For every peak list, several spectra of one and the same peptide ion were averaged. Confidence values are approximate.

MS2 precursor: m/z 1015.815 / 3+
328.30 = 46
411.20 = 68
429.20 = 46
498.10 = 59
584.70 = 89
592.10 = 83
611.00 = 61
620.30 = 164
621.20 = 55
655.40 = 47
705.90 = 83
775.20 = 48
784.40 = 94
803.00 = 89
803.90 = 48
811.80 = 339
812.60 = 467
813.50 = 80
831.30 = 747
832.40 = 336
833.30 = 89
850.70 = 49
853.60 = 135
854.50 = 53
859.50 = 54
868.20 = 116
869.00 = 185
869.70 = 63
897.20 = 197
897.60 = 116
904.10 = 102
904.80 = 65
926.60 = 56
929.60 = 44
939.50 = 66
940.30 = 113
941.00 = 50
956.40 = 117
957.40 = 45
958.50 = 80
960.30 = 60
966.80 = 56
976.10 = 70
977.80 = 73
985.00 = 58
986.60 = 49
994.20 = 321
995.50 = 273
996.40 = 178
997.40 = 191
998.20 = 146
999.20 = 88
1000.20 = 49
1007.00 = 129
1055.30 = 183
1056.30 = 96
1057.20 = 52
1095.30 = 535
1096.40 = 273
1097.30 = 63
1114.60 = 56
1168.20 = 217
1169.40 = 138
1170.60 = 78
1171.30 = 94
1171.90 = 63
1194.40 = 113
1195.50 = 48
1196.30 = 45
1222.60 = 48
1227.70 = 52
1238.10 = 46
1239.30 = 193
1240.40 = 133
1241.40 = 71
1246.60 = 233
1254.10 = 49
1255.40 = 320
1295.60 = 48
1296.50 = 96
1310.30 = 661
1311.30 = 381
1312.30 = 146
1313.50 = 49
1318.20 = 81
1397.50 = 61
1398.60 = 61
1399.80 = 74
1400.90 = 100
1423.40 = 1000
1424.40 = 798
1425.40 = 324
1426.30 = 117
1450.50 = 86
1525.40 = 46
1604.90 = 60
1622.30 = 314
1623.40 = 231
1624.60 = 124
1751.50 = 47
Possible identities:
1) Q(-17.03)MDYALNHVLAALPDDTVTYPGHEYTK - high, 99%
Modified residues: cyclisation to pyroglutamate on Q1 | Molecular formula: C137H201N33O44S | Share of listed intensity explained: 54% | Residues whose order the peaks leave open: Q1-A5, N7-V9, D16-T17, P21-E24, Y25-T26
Assignments:
y7	831.30
y8	994.20
y9	1095.30
y10	1194.40
y12^2	705.90
y13	1525.40
y14	1622.30
y14^2	811.80
y15^2	868.20
y16^2	904.10
y17^2	939.50
y21^2	1171.30
y22^2	1227.70
b5	592.10
b9	1055.30
b10	1168.20
b10^2	584.70
b11	1239.30
b11^2	620.30
b12	1310.30
b13	1423.40
b24^2	1318.20
b26^2	1450.50
y7+i	832.40
b9+i	1056.30
y9+i	1096.40
y10+i	1195.50
b11+i	1240.40
b12+i	1311.30
b13+i	1424.40
y14+i	1623.40

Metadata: The specimen is from Schizosaccharomyces pombe. The peptide ions were fragmented by CID. The fragment scans are low resolution (about ±0.5 m/z).